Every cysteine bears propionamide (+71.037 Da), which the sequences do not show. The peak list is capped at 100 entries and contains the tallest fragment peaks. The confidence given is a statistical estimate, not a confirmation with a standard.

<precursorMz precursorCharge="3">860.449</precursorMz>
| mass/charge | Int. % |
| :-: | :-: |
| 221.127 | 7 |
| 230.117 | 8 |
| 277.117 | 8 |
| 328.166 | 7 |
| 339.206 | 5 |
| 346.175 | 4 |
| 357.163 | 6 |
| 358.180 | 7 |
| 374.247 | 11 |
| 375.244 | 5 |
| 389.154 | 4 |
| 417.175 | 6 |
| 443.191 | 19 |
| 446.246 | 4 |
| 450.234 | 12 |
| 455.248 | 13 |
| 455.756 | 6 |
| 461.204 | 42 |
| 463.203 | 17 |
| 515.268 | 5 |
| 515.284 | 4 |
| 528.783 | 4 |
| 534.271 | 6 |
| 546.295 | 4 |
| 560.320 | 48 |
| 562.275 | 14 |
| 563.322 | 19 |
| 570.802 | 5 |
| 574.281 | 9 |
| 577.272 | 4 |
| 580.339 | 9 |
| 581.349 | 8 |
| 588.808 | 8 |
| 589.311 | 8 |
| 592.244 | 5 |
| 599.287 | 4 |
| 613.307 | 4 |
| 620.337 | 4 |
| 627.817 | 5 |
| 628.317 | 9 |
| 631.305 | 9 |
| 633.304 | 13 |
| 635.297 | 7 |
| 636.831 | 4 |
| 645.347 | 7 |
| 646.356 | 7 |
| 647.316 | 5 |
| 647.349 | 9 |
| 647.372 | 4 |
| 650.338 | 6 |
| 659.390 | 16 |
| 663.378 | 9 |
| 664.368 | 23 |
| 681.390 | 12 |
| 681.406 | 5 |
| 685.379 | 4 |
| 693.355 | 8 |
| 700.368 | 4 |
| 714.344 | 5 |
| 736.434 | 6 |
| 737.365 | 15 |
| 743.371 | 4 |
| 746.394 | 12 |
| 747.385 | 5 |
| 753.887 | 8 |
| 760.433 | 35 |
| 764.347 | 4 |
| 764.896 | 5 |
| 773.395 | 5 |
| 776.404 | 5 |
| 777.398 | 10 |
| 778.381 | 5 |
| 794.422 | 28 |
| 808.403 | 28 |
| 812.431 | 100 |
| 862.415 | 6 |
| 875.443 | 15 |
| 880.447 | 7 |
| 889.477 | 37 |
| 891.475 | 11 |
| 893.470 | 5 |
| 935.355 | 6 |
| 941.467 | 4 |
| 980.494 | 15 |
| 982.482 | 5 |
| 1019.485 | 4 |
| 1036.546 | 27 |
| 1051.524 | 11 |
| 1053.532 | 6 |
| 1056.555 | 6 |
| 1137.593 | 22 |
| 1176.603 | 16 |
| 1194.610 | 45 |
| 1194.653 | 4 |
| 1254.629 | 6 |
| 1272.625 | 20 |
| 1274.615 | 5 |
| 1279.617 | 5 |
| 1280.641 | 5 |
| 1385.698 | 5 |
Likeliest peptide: QPIQITMPFTDIGTFETVWQVK 0.99
Modifications: none; Calculated mass: 2578.3141 Da; Matched intensity: 58%; Backbone bonds with an ion: 14 of 21; From protein: CB1 cannabinoid receptor-interacting protein 1 (CNRIP1, Q96F85); Location: 103-124; Protein's organism: Homo sapiens; Neutral mass: 2578.325 Da; Order not shown by the fragments: Q1-I3, Q4-I5, P8-F9, T10-D11, Q20-K22
Labelled peaks: [(374.25, "y3"), (560.32, "y4"), (659.39, "y5"), (760.43, "y6"), (889.48, "y7"), (1036.55, "y8"), (1137.59, "y9"), (1194.61, "y10"), (339.21, "b3"), (580.34, "b5"), (681.39, "b6"), (812.43, "b7"), (1056.56, "b9"), (1272.63, "b11"), (1385.70, "b12"), (1176.60, "y10-H2O"), (588.81, "y10-H2O²⁺"), (645.35, "y11-H2O²⁺"), (753.89, "y13-NH3²⁺"), (875.44, "y15-H2O²⁺"), (941.47, "y16-NH3²⁺"), (450.23, "b4-NH3"), (563.32, "b5-NH3"), (663.38, "b6-H2O"), (664.37, "b6-NH3"), (794.42, "b7-H2O"), (891.48, "b8-H2O"), (1254.63, "b11-H2O"), (277.12, "int. FE"), (328.17, "int. PFT-H2O"), (346.18, "int. PFT"), (461.20, "int. PFTD"), (631.31, "int. PFTDIG"), (589.31, "y10-H2O²⁺ M+1")]

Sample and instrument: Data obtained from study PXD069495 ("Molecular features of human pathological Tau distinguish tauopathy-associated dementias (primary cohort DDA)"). The sample is from Homo sapiens. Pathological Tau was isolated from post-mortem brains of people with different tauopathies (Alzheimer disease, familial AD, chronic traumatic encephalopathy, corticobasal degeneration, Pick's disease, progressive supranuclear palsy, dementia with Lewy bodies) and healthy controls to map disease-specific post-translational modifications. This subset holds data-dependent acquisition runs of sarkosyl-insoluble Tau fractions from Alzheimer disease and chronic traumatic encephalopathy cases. Conditions of this sample: material: cerebral cortex; clinical group: Alzheimer disease; extract: sarkosyl-insoluble fraction. Proteolysis was carried out with trypsin. What were the spectra measured on? timsTOF Pro.